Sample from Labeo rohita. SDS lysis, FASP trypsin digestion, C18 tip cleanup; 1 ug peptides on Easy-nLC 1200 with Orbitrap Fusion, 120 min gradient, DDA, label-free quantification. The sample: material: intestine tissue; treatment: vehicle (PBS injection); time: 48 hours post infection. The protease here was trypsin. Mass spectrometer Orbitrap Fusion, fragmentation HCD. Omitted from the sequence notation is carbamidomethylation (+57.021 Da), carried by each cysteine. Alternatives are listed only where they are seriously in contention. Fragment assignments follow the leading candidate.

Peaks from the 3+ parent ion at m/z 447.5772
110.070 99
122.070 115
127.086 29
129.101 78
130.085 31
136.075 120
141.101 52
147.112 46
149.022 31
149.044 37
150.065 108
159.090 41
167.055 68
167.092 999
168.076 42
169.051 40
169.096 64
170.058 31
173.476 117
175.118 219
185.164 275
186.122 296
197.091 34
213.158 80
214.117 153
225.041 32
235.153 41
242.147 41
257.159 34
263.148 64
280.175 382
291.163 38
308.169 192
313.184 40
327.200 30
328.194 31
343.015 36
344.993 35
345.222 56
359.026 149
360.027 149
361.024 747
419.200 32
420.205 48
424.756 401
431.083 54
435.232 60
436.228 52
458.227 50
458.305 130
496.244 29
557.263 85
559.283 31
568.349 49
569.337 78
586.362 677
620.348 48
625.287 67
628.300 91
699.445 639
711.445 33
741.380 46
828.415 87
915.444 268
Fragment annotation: 110.070 -> imm H; 129.101 -> y1-H2O; 130.085 -> y1-NH3; 147.112 -> y1; 185.164 -> a2; 186.122 -> y2-H2O; 213.158 -> b2; 291.163 -> y3; 327.200 -> b3; 420.205 -> y4; 458.227 -> y9^2; 557.263 -> y5; 628.300 -> y6; 741.380 -> y7; 828.415 -> y8; 915.444 -> y9
Possible identities:
- IVNVSSLAHESGK (confidence 0.99)
Modifications: none; Formula: C57H97N17O20; Mass error: +0.1 ppm; Cleavages seen: 10 of 12; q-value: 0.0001; Source protein: Retinol dehydrogenase 13-like protein (ROHU_034133, A0A498L7A1); Species: Labeo rohita; Residues whose order the peaks leave open: I1-V2, S11-G12